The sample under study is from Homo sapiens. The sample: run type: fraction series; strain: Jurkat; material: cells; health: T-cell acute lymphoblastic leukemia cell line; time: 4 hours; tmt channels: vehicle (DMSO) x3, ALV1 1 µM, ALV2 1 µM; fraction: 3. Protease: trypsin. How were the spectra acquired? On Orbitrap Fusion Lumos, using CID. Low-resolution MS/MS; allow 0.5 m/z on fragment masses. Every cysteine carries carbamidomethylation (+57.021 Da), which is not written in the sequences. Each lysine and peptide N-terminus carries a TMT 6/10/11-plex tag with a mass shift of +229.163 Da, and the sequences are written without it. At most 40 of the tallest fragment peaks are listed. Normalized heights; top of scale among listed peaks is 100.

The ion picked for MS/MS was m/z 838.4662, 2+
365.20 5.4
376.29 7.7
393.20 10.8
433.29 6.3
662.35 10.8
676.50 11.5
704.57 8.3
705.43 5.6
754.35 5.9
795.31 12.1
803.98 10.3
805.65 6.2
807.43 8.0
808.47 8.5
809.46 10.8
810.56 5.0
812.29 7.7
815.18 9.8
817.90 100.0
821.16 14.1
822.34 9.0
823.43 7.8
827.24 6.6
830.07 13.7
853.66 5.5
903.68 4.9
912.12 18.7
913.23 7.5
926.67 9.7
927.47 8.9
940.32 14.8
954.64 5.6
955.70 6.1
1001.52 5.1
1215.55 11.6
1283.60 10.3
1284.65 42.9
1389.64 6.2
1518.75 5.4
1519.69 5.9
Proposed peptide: YPSVLNLNEELR, fairly confident
Molecular formula: C72[13C]4H123N18[15N]O23; Bond coverage: 3 of 11; Species: Homo sapiens; Measured neutral mass: 1674.918 Da; Order not fixed by the main ion series: P2-V4, L5-N6, L7-R12
Ions assigned:
  365.20 a1
  393.20 b1
  676.50 b4
  903.68 b6
  1283.60 y11